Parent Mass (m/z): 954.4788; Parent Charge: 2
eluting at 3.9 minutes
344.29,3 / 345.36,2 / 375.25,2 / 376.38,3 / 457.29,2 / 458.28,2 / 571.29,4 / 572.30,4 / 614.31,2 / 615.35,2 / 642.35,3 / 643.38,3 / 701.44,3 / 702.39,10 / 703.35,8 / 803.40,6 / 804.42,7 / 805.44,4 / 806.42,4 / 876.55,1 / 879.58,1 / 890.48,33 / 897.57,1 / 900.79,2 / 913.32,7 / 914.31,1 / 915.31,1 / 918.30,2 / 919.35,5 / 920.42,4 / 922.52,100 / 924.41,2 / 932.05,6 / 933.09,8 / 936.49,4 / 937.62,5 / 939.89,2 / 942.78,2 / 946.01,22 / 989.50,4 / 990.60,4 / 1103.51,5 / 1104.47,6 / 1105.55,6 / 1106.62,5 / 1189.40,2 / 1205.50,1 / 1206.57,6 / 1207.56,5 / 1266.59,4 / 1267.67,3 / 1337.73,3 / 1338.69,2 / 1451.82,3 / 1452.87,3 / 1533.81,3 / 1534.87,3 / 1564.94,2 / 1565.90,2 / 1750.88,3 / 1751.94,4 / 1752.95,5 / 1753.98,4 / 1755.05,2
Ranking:
1) [+229.1629]-LQTM[+15.9949]YEM[+15.9949]ETSGK[+229.1629] 0.65
Ion assignments: 376.38: y1 | 701.44: b4-H2O | 702.39: b4-NH3 | 1565.90: y11

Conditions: Organism(s): Mus musculus. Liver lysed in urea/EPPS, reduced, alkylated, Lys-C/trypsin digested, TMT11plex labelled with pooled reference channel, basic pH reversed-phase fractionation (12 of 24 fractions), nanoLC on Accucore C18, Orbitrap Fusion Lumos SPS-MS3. Experimental condition: material: liver; strain: Collaborative Cross inbred strains (mixed); mixed: 10 Collaborative Cross mice of both sexes plus pooled reference channel. Protein digestion was performed with trypsin. Fragmentation by CID; spectra measured on Orbitrap Fusion Lumos. Fragment m/z values are accurate only to about 0.5.